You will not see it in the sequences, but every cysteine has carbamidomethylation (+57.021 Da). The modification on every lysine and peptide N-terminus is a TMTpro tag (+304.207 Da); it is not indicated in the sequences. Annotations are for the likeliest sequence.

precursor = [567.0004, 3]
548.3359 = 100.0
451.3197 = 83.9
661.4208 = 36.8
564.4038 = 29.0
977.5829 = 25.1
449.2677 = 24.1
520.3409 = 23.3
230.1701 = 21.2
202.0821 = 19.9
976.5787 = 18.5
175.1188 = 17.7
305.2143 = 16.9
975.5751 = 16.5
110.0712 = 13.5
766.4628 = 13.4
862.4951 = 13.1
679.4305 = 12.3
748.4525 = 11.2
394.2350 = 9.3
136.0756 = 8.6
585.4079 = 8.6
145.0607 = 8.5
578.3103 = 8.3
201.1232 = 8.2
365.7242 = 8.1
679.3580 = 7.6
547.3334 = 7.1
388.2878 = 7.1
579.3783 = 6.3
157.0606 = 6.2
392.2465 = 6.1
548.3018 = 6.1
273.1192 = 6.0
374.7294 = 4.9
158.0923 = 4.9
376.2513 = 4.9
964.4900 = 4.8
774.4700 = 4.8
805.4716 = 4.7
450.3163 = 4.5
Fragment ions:
451.3197 y1
564.4038 y2
679.4305 y3
766.4628 y4
392.2465 b1
449.2677 b2
548.3359 b3
661.4208 b4
748.4525 b5
805.4716 b6
862.4951 b7
374.7294 y4-H2O^2
520.3409 a3
145.0607 int SG
201.1232 int IS
202.0821 int SGG
273.1192 int SGGA
305.2143 tag ion
Ranking: {"SGVISGGASDLK": "99%"}
Mods: only the fixed ones | Calculated monoisotopic mass: 1697.9809 Da | Matched intensity: 66% | Taxon: Homo sapiens | Measured neutral mass: 1697.979 Da

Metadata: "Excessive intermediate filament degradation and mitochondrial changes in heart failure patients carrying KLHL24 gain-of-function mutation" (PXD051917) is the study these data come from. Sample source (organism): Homo sapiens. The proteins underwent trypsin digestion. Fragmentation was carried out by HCD, with Orbitrap Exploris 480 as the instrument.